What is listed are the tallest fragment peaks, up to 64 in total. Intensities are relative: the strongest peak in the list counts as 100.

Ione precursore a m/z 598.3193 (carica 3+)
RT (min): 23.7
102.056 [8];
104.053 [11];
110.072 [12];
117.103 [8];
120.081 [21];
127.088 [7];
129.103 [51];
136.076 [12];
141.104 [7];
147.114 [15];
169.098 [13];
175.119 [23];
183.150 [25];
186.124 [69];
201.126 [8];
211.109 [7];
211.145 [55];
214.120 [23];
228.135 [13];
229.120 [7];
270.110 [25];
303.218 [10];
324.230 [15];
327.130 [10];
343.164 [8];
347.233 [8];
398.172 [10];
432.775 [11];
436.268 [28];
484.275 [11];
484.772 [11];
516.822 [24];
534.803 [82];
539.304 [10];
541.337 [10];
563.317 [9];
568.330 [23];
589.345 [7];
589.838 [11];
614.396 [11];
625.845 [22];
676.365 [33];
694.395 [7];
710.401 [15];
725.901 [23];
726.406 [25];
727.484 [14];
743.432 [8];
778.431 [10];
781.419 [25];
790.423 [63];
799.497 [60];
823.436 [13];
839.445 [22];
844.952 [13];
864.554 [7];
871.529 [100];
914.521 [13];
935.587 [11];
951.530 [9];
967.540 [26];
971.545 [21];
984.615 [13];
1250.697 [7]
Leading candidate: NVEVTN(deam)ALKEYVEKR 0.99
PTMs: deamidation on N6 | Mass error: -0.3 ppm | Bond coverage: 10 of 14 | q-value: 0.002 | Measured neutral mass: 1791.936 Da | Stretches of unproven order: N1-V2, A7-L8, Y11-E13
Annotated peaks: [(102.056, "immonium E"), (136.076, "immonium Y"), (175.119, "y1"), (186.124, "a2"), (214.120, "b2"), (303.218, "y2"), (343.164, "b3"), (568.330, "y9^2"), (625.845, "y10^2"), (676.365, "y11^2"), (694.395, "y5"), (725.901, "y12^2"), (726.406, "y12^2+i"), (781.419, "y13-18^2"), (790.423, "y13^2"), (823.436, "y6"), (951.530, "y7")]

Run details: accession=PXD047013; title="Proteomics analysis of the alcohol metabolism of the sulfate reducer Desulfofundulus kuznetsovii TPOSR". The material is from Desulfofundulus sp. TPOSR. The sample: strain: TPOSR (DSM 110707); genome: GCF_011393055.1; material: cells; treatment: lactate (20 mM) as electron donor; time: mid-exponential phase. Digestion: trypsin. Recorded with HCD fragmentation (instrument: Orbitrap Exploris 480).